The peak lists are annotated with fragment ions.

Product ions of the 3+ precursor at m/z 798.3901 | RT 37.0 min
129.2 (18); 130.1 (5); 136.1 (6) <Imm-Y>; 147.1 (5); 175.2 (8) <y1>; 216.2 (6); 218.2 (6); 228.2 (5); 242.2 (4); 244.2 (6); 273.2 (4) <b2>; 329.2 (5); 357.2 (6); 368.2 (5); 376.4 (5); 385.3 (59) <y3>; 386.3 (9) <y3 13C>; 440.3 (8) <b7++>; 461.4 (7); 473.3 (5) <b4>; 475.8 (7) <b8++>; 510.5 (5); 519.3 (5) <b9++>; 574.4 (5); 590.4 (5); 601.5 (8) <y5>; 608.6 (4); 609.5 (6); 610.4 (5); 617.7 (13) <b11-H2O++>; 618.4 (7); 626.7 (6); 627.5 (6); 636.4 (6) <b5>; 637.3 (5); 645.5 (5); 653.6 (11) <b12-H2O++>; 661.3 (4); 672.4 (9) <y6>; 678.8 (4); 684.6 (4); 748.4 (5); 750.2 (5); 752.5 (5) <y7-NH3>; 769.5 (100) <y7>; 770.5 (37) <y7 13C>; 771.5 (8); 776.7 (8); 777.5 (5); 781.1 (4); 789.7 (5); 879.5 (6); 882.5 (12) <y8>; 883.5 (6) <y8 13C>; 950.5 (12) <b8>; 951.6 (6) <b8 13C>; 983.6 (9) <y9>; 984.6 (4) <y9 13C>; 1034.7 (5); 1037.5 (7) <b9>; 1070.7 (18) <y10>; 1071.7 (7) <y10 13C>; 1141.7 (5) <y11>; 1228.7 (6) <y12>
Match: (cam)-SKEAYNEASQSASTLPATDPIR
Chance of being right: 0.60
Next best: SKE(cam)AYNEASQSASTLPATDPIR [0.10]; another sequence or form [0.30]
The doubt is over which residue is modified.

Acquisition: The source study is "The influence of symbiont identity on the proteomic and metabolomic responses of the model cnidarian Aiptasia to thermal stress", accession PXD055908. The analysed material came from Exaiptasia diaphana. Sample details: material: host tissue fraction (symbionts removed). Proteins were proteolysed with trypsin. The spectra come from Orbitrap Fusion Lumos, and fragmentation was by HCD. Fragments were measured at unit resolution, so match them within 0.5 m/z.